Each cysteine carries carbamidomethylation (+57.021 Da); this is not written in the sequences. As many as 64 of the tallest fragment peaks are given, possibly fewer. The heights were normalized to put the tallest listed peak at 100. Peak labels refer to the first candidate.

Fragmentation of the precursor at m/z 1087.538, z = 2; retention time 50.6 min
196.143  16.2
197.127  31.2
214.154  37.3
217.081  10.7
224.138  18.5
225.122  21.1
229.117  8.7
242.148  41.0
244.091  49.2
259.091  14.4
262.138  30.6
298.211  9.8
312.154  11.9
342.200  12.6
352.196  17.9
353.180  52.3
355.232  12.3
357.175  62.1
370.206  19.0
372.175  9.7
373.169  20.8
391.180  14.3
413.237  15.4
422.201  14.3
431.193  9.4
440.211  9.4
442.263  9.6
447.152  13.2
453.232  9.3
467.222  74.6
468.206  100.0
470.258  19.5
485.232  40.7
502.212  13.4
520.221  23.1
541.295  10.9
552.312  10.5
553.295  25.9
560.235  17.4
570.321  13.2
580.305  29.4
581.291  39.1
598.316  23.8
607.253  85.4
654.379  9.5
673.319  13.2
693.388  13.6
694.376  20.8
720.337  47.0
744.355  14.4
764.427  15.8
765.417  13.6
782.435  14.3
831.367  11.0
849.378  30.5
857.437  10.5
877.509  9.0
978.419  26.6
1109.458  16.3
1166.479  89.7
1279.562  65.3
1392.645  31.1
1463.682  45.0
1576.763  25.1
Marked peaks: 262.138 y2 +DK | 391.180 y3 +E | 520.221 y4 +E | 607.253 y5 +S | 720.337 y6 +L | 849.378 y7 +E | 978.419 y8 +E | 1109.458 y9 +M | 1166.479 y10 +G | 1279.562 y11 +L | 1392.645 y12 +I | 1463.682 y13 +A | 1576.763 y14 +I | 242.148 b2 +QL | 370.206 b3 +Q | 485.232 b4 +D | 598.316 b5 +I | 782.435 b7 +IA | 373.169 y3-H2O | 502.212 y4-H2O | 831.367 y7-H2O | 224.138 b2-H2O | 225.122 b2-NH3 | 352.196 b3-H2O | 353.180 b3-NH3 | 467.222 b4-H2O | 468.206 b4-NH3 | 580.305 b5-H2O | 581.291 b5-NH3 | 693.388 b6-H2O | 694.376 b6-NH3 | 764.427 b7-H2O | 877.509 b8-H2O | 214.154 a2 | 570.321 a5 | 217.081 int(SE) | 229.117 int(DI) | 244.091 int(QD) | 259.091 int(EE) | 298.211 int(IIA) | 342.200 int(DII) | 355.232 int(AILG) | 357.175 int(LQD) | 372.175 int(EEL) | 413.237 int(DIIA) | 431.193 int(LGME) | 447.152 int(GMEE) | 470.258 int(LQDI)
Peptide call: QLQDIIAILGMEELSEEDK (0.99)
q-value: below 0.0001; Organism: Flavobacterium johnsoniae; Neutral mass: 2173.061 Da; Residues the ladder does not order: Q1-L2, D18-K19

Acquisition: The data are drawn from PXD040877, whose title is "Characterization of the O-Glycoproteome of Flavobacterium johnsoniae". The biological material was derived from Flavobacterium johnsoniae UW101. Sample conditions: strain: UW101; material: soluble fraction; extract: SDS-PAGE gel bands, trypsin digest. Proteins were subjected to digestion with trypsin. MS instrument: Orbitrap Fusion Lumos.